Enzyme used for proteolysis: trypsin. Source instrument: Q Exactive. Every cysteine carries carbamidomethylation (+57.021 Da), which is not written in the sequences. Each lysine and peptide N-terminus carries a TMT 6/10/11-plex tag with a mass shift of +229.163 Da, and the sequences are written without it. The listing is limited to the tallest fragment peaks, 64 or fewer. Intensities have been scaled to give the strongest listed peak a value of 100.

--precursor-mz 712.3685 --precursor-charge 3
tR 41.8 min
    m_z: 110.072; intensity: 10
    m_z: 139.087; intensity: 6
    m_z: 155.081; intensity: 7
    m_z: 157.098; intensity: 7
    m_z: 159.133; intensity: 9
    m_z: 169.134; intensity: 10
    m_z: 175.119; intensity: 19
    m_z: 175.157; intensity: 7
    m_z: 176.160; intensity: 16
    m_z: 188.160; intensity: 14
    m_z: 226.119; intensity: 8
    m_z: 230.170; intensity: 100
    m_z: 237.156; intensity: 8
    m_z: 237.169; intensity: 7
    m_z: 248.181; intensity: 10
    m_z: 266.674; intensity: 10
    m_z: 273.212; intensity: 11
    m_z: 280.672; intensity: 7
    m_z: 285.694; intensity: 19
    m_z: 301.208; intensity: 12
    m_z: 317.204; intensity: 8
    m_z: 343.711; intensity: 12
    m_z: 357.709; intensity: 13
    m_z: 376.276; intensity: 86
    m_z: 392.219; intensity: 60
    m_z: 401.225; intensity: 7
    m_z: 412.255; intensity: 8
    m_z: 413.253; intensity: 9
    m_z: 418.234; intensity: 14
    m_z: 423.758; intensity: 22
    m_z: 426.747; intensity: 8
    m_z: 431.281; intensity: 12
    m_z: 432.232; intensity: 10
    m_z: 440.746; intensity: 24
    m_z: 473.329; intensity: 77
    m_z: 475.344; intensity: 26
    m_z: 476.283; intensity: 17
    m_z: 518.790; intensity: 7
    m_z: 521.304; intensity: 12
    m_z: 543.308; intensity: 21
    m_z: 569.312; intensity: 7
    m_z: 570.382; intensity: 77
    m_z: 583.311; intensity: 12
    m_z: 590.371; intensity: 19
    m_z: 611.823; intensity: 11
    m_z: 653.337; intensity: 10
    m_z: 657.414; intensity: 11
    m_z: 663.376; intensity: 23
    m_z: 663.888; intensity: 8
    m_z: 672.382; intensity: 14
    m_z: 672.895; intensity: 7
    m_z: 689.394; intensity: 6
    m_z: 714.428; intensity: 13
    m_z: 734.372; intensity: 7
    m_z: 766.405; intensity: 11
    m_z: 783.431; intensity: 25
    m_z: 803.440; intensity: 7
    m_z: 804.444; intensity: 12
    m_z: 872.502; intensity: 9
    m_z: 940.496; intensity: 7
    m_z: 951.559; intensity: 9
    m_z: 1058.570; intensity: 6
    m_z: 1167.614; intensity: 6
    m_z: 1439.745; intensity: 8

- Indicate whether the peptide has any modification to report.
  Yes, namely phosphorylation on S6.

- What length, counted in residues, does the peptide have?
  17 residues in total.

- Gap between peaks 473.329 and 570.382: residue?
  Peak-to-peak difference 97.053; matches proline (P), residue mass 97.053.

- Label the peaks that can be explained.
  [(376.276, "y1 +K"), (473.329, "y2 +P"), (237.169, "y2²⁺"), (570.382, "y3 +P"), (285.694, "y3²⁺"), (657.414, "y4 +S"), (872.502, "y7 +GTG"), (1058.570, "y9 +GE"), (317.204, "b1 +S"), (237.156, "b2²⁺ +R"), (280.672, "b3²⁺ +S"), (357.709, "b5²⁺ +PG"), (543.308, "b3-NH3"), (783.431, "b6-H3PO4"), (392.219, "b6-H3PO4²⁺"), (440.746, "b7-H3PO4²⁺"), (518.790, "b9-H3PO4²⁺"), (583.311, "b10-H3PO4²⁺"), (611.823, "b11-H3PO4²⁺"), (734.372, "b14-H3PO4²⁺"), (155.081, "int(PG)"), (157.098, "int(VG)"), (230.170, "tag ion")]

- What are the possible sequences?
  1. SRSPGS(ph)PVGEGTGSPPK: 99%

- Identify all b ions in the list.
  b1, b2, b3 and b5.

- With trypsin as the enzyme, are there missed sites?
  Number missed: 1, directly after R2.